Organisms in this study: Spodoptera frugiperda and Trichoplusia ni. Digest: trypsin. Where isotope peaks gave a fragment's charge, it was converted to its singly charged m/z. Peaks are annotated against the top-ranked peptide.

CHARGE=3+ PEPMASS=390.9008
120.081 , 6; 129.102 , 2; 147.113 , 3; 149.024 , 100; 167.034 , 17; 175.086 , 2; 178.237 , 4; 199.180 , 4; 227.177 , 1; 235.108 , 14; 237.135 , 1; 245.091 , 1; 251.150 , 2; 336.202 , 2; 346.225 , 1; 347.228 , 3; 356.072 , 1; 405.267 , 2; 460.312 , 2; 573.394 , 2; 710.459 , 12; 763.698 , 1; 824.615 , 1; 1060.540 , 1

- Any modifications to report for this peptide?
  No, there is none to report.

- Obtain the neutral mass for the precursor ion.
  1169.681 Da. Working: subtract the proton mass 1.00728 from the m/z, then multiply by 3.

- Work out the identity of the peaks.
  147.11 = y1, 347.23 = y3, 460.31 = y4, 573.39 = y5, 710.46 = y6, 405.27 = y7 2+, 129.10 = y1-H2O, 245.09 = b2-H2O, 235.11 = a2, 336.20 = internal-VVH, 120.08 = imm. F

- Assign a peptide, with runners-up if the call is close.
  DFVVHLISLK
Conf.: confident, 99%